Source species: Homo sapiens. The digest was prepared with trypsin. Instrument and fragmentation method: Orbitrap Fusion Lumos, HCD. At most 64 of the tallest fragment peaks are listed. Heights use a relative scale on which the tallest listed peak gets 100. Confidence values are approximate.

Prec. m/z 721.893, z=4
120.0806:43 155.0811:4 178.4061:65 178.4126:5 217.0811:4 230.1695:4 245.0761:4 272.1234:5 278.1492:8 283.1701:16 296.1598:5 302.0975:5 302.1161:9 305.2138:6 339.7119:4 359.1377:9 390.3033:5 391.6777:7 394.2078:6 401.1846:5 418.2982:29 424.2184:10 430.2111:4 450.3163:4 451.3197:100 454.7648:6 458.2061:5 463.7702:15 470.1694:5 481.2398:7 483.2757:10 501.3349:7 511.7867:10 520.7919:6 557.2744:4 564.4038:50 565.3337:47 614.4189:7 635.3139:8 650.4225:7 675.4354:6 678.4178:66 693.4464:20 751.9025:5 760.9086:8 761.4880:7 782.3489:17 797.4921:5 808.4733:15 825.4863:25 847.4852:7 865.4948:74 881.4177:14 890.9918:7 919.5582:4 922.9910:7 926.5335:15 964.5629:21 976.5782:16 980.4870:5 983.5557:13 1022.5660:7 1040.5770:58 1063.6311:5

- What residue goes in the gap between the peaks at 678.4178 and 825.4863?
  The gap equals 147.0685 and corresponds to phenylalanine (F), which has a residue mass of 147.0684.

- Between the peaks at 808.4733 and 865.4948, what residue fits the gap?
  Delta = 57.0215; match: glycine (G) (residue mass 57.0215).

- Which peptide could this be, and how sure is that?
  [TMTpro]-IM[Oxidation]LFTGGPPTQGPGM[Oxidation]VVGDELK[TMTpro]
How sure: secure
Lower-ranked matches: none in contention

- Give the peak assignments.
    120.0806 immonium F
  155.0811 int GP
  217.0811 int DE-CO
  245.0761 int DE
  272.1234 int VGD
  278.1492 int PPT-H2O
  296.1598 int PPT
  302.0975 int GDE
  302.1161 int PGM[Oxidation]
  305.2138 cleaved tag
  359.1377 int GPGM[Oxidation]
  390.3033 a1
  401.1846 int PGM[Oxidation]V
  418.2982 b1
  424.2184 int PPTQ
  451.3197 y1
  481.2398 int PPTQG
  501.3349 b2-CH4SO
  557.2744 int PGM[Oxidation]VVG
  564.4038 y2
  565.3337 b2
  614.4189 b3-CH4SO
  650.4225 a3
  675.4354 y3-H2O
  678.4178 b3
  693.4464 y3
  761.4880 b4-CH4SO
  797.4921 a4
  808.4733 y4
  825.4863 b4
  847.4852 y5-H2O
  865.4948 y5
  890.9918 y15-CH4SO++
  919.5582 b6-CH4SO
  922.9910 y15++
  926.5335 b5
  964.5629 y6
  976.5782 b7-CH4SO
  983.5557 b6
  1022.5660 b7-H2O
  1040.5770 b7
  1063.6311 y7

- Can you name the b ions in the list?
  b1, b2, b3, b4, b5, b6 and b7.

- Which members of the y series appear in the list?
  y1, y2, y3, y4, y5, y6, y7 and y15.